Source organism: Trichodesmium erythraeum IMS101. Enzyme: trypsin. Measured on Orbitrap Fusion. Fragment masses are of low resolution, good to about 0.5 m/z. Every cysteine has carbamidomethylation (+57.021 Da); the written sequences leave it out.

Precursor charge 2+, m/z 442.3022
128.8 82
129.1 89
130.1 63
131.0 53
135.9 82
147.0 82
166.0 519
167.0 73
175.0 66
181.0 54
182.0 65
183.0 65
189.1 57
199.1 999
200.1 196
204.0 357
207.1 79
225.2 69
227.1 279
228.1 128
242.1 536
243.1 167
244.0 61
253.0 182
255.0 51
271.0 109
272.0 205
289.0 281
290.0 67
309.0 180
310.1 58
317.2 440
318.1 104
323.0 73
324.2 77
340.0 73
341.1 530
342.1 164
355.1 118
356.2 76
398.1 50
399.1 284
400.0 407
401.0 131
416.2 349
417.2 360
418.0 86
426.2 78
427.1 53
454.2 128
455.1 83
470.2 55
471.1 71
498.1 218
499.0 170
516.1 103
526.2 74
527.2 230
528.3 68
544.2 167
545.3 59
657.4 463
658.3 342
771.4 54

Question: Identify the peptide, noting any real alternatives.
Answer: LIIQVLGK
Probability correct: 0.99
Not ruled out: n/a

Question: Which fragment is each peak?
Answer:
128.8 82 unassigned
129.1 89 y_1-H2O
130.1 63 unassigned
131.0 53 unassigned
135.9 82 unassigned
147.0 82 y_1
166.0 519 unassigned
167.0 73 unassigned
175.0 66 unassigned
181.0 54 unassigned
182.0 65 unassigned
183.0 65 unassigned
189.1 57 unassigned
199.1 999 a_2
200.1 196 unassigned
204.0 357 y_2
207.1 79 unassigned
225.2 69 unassigned
227.1 279 b_2
228.1 128 unassigned
242.1 536 unassigned
243.1 167 unassigned
244.0 61 unassigned
253.0 182 unassigned
255.0 51 unassigned
271.0 109 unassigned
272.0 205 unassigned
289.0 281 unassigned
290.0 67 unassigned
309.0 180 unassigned
310.1 58 unassigned
317.2 440 y_3
318.1 104 unassigned
323.0 73 unassigned
324.2 77 unassigned
340.0 73 unassigned
341.1 530 unassigned
342.1 164 unassigned
355.1 118 unassigned
356.2 76 unassigned
398.1 50 unassigned
399.1 284 unassigned
400.0 407 unassigned
401.0 131 unassigned
416.2 349 y_4
417.2 360 unassigned
418.0 86 unassigned
426.2 78 unassigned
427.1 53 unassigned
454.2 128 unassigned
455.1 83 unassigned
470.2 55 unassigned
471.1 71 unassigned
498.1 218 unassigned
499.0 170 unassigned
516.1 103 unassigned
526.2 74 y_5-H2O
527.2 230 y_5-NH3
528.3 68 y_5-NH3 13C
544.2 167 y_5
545.3 59 y_5 13C
657.4 463 y_6
658.3 342 unassigned
771.4 54 unassigned

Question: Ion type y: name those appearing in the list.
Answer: y1, y2, y3, y4, y5 and y6.